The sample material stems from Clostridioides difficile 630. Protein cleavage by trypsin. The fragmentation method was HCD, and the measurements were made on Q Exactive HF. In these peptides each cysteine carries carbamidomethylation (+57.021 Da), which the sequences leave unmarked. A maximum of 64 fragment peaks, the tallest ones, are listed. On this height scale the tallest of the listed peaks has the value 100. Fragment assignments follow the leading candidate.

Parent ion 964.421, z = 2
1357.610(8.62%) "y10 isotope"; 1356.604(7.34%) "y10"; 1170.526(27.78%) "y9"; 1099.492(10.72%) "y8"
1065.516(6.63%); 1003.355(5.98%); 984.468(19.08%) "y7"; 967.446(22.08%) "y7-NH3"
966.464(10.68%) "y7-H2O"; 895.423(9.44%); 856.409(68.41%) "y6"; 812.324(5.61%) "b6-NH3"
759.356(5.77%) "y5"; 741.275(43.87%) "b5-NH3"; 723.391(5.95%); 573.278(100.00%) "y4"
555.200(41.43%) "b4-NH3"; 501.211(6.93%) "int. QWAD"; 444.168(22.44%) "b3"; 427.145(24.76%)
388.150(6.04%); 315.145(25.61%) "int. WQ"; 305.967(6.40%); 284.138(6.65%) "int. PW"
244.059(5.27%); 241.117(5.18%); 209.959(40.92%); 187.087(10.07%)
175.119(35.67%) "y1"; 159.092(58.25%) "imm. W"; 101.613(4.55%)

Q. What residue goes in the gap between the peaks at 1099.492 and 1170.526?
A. The gap comes to 71.034. The residue that fits is alanine (A), residue mass 71.037.

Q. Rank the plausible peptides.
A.
1. CPWQWADQPWPWDR, 99%